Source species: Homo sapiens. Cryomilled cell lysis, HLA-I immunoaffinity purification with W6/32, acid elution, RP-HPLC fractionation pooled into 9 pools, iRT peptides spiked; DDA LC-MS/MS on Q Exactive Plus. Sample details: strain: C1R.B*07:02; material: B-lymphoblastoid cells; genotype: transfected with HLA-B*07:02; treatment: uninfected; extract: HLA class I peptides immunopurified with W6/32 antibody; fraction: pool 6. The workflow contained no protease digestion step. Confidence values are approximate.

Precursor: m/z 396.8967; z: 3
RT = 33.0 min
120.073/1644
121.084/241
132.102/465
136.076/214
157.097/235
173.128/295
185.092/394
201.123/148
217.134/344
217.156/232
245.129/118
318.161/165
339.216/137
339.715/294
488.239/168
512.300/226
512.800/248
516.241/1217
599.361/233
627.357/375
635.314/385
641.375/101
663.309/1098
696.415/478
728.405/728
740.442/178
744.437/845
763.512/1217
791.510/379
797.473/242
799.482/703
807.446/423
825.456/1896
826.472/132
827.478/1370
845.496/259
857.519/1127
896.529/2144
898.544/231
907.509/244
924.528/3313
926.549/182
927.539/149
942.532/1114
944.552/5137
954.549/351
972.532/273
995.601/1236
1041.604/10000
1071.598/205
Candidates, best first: {"FPSINRKEVV": "99%"}
Mods: none; Theoretical neutral mass: 1187.6663 Da; Precursor error: +1.7 ppm; Intensity explained: 47%; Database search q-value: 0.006; Taxon: Homo sapiens; Neutral mass: 1187.668 Da
Matched peaks: y2 (217.156), y6 (744.437), y7 (857.519), y8 (944.552), y9 (1041.604), b2 (245.129), b8 (972.532), b9 (1071.598), y8-H2O (926.549), y8-NH3 (927.539), y9-H2O^2+ (512.300), y9-NH3^2+ (512.800), a2 (217.134), internal PS-CO (157.097), internal SI-CO (173.128), internal PS (185.092), internal SI (201.123), internal PSINRK (696.415)